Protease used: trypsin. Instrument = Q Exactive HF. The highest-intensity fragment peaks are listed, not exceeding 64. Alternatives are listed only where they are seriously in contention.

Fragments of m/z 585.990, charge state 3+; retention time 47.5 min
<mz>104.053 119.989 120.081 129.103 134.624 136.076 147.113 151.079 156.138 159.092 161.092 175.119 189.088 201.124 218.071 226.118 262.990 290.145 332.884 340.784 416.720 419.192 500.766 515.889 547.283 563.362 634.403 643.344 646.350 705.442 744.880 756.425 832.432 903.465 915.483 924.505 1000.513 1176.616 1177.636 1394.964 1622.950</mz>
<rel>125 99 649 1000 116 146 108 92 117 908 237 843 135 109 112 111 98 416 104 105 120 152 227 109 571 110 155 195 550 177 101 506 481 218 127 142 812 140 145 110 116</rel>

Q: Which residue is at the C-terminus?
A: Arginine (R).

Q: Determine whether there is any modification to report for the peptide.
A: The answer is no.

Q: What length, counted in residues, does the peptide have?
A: It has 16 residues.

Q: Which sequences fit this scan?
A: KGAGSLELPAWVKEDR (confidence 0.90)

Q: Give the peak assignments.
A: 120.081 is b3-H2O++ | 159.092 is imm(W) | 175.119 is y1 | 201.124 is internal SL | 290.145 is y2 | 416.720 is y6++ | 419.192 is y3 | 500.766 is y8++ | 547.283 is y4 | 643.344 is b7 | 646.350 is y5 | 756.425 is b8 | 832.432 is y6 | 903.465 is y7 | 924.505 is b10 | 1000.513 is y8